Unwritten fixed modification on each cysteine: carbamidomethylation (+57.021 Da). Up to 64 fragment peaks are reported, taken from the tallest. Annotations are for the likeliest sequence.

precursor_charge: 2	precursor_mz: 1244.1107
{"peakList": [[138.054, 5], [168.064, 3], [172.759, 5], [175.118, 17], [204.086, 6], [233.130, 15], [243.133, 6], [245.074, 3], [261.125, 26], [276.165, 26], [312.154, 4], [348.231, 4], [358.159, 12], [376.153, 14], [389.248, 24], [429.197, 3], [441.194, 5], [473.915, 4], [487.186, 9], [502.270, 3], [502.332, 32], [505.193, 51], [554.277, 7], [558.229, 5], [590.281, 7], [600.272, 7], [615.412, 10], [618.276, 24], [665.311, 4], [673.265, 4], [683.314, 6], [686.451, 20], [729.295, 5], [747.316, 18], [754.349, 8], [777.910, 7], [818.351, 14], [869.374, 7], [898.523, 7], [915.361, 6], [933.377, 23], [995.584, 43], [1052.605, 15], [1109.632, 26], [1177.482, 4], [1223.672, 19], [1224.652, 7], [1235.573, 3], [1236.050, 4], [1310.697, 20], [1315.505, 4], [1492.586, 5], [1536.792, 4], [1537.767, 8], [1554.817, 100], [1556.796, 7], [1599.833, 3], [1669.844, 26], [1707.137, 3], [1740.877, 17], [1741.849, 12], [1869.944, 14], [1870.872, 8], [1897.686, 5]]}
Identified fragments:
- y1, 175.118
- y2, 276.165
- y3, 389.248
- y4, 502.332
- y5, 615.412
- y6, 686.451
- y8, 898.523
- y9, 995.584
- y10, 1052.605
- y11, 1109.632
- y12, 1223.672
- y13, 1310.697
- y15, 1554.817
- y15²⁺, 777.910
- y16, 1669.844
- y17, 1740.877
- b2, 261.125
- b3, 376.153
- b4, 505.193
- b5, 618.276
- b6, 747.316
- b7, 818.351
- b8, 933.377
- y15-H2O, 1536.792
- b3-CH4SO, 312.154
- b4-CH4SO, 441.194
- b4-H2O, 487.186
- b5-CH4SO, 554.277
- b5-H2O, 600.272
- b8-H2O, 915.361
- a2, 233.130
- a5, 590.281
- prec-NH3²⁺, 1235.573
- internal EL, 243.133
- internal DE, 245.074
- internal LDE, 358.159
- internal LEAD, 429.197
Candidate: M(ox)LDELEADPFSNGGPPDAILLTR (99%)
Elemental formula: C108H171N27O38S | Calculated monoisotopic mass: 2486.1999 Da | Backbone bonds with an ion: 19 of 22 | Protein: Damage-control phosphatase ARMT1-like metal-binding domain-containing protein (AXG93_4542s1360, A0A176W2C0) | Species: Marchantia polymorpha | Measured neutral mass: 2486.207 Da | Order not shown by the fragments: M1-L2, P9-F10, P16-D17

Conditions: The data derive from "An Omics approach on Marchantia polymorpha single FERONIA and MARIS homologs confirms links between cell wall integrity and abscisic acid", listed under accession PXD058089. Species sampled: Marchantia polymorpha. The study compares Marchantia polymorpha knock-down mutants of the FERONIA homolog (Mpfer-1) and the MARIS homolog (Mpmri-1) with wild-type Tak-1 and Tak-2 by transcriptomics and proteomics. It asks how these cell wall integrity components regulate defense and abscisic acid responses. Experimental condition: run type: fraction series; material: thallus with rhizoids; pooled conditions: Tak-1, Tak-2, Mpfer-1, Mpmri-1; extract: strong cation exchange fractionation; fraction: SCX fraction 5. Proteins were digested with trypsin. The mass spectrometer used was Q Exactive Plus, with HCD as the fragmentation method.